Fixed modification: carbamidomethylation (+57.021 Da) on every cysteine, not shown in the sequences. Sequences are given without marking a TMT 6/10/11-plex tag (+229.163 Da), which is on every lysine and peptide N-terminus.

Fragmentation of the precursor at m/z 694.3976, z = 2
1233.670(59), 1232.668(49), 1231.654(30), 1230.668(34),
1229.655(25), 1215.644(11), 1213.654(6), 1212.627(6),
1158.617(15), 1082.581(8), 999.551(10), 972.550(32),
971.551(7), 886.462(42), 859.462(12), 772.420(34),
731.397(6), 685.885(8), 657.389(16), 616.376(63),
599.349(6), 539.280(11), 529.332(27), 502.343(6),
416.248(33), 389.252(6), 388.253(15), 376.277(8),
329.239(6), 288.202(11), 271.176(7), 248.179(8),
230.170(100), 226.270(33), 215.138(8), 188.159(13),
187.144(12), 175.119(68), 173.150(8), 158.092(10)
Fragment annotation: 230.170: intact tag | 175.119: y1 | 616.376: y5 | 886.462: b5 | 772.420: b4 | 416.248: b1 | 972.550: y8 | 529.332: b2 | 657.389: b3 | 388.253: a1 | 187.144: LT-28 internal | 859.462: y7 | 288.202: y2 | 999.551: b6 | 158.092: y1-17 | 215.138: LT internal | 1082.581: b7-18 | 685.885: precursor-17^2 | 271.176: y2-17 | 971.551: a6 | 389.252: y3 | 1213.654: b8 | 731.397: y6 | 502.343: y4 | 599.349: y5-17
Likeliest peptide: WLQDNLTLR
Est. probability: 99%
PTMs: only the fixed ones
Explained intensity: 64%
Bond coverage: 8 of 8
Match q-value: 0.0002
Stretches of unproven order: none

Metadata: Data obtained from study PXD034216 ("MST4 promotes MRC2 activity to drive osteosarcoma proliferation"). The sample originates from Homo sapiens. Digestion protease: trypsin. Spectra from Orbitrap Fusion, fragmentation method HCD.